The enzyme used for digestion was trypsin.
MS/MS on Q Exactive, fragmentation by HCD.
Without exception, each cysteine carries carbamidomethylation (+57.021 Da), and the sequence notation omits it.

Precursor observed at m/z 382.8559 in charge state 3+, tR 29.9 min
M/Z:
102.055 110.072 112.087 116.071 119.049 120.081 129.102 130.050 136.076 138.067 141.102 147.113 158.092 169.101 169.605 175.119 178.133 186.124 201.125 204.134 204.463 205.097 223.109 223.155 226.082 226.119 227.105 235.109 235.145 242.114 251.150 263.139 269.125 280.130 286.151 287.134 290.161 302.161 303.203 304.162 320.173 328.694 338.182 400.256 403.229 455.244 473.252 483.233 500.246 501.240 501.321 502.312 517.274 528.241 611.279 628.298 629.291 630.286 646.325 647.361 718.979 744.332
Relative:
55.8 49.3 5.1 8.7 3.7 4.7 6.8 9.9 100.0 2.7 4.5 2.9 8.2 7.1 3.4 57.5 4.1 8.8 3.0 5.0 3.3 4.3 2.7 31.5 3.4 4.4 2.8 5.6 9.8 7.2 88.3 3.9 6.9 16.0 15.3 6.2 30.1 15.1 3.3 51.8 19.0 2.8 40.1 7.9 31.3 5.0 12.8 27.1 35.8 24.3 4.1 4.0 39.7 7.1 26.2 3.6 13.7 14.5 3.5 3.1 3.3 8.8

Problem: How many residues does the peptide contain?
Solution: It contains 9 residues.

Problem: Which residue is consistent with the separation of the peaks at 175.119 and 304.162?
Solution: The step is 129.043; glutamate (E) has residue mass 129.043 and matches it.

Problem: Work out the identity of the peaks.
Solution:
y1: 175.119
y2: 304.162
y3: 403.229
y4: 517.274
b2: 251.150
b3: 338.182
b4: 501.240
b5: 630.286
b6: 744.332
y1-NH3: 158.092
y2-H2O: 286.151
y2-NH3: 287.134
y4-NH3: 500.246
y5-NH3: 629.291
b3-H2O: 320.173
b4-H2O: 483.233
a2: 223.155
a4: 473.252
int(LS): 201.125
E immonium: 102.055
H immonium: 110.072
R-NH3 immonium: 112.087
Y immonium: 136.076

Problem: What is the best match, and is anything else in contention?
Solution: HLSYENVER [0.99]

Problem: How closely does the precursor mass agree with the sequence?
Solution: Against the calculated m/z of 382.8561, the error is -0.6 ppm.